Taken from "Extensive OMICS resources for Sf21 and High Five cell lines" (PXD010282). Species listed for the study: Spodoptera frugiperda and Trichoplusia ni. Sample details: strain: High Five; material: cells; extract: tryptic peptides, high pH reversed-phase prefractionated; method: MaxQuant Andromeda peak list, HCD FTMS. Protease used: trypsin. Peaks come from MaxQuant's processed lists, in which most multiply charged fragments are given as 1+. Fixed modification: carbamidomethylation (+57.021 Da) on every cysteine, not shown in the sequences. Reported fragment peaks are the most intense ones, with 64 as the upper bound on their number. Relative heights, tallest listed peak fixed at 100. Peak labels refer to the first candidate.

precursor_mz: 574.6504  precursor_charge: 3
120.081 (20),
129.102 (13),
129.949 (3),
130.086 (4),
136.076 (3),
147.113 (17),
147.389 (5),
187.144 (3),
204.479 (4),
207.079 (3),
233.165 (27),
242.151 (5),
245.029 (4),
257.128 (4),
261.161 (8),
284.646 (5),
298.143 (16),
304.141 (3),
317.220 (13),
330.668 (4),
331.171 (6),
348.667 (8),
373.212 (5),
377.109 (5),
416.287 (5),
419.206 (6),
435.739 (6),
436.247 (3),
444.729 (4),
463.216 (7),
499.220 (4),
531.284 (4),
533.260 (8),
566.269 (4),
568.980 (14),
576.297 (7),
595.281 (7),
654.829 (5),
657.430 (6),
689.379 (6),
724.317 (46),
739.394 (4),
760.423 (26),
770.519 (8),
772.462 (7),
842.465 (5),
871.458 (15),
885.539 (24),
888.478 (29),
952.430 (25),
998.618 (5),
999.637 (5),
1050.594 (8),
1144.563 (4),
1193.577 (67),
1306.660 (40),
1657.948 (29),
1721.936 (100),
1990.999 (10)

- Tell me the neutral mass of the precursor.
  It is 1720.929 Da, since (m/z − 1.00728) × 3 gives that value.

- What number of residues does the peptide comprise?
  15 amino acid residues.

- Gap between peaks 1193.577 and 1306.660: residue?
  The gap equals 113.083 and corresponds to leucine or isoleucine (L/I), which has a residue mass of 113.084.

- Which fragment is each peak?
  147.113 -> y1, 317.220 -> y3, 416.287 -> y4, 657.430 -> y6, 770.519 -> y7, 885.539 -> y8, 998.618 -> y9, 304.141 -> b2, 595.281 -> b5, 298.143 -> b5^2+, 724.317 -> b6, 419.206 -> b7^2+, 952.430 -> b8, 533.260 -> b9^2+, 1193.577 -> b10, 1306.660 -> b11, 129.102 -> y1-18, 130.086 -> y1-17, 568.980 -> p-17^3+, 1721.936 -> p, 242.151 -> internal LQ

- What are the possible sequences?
  M[+15.9949]RPGHELDLQLVAVK
Est. probability: 0.99